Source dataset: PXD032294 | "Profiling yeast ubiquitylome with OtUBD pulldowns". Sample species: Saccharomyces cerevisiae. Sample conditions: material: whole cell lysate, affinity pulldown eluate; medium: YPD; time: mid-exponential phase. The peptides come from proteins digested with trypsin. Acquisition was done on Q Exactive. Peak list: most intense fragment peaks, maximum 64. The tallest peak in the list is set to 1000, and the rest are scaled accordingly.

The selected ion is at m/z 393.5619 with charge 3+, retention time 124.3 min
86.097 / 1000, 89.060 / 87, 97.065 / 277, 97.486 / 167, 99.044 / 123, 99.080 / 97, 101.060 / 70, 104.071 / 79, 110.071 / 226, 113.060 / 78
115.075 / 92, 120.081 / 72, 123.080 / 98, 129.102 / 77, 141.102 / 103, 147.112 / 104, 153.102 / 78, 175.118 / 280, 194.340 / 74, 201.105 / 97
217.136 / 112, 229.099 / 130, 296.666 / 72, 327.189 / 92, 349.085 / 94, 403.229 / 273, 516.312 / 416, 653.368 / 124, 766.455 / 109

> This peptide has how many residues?
A total of 10 residues.

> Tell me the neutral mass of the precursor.
Mass (neutral) 1177.664 Da, computed as (m/z − 1.00728) × 3.

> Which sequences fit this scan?
APMILHILDR
Chance of being right: 99%

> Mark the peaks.
86.10 Imm-L/I, 516.31 y4, 175.12 y1, 403.23 y3, 110.07 Imm-H, 229.10 internal PM, 653.37 y5, 766.46 y6, 141.10 a2, 201.11 internal PM-CO, 327.19 y5²⁺

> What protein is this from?
Transcription initiation factor TFIID subunit 2 (TAF2, P23255), residues 608 to 617.

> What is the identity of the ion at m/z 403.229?
It is y3 at m/z 403.229: the last 3 residues (LDR), charge 1+.

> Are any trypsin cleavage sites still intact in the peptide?
No site was missed.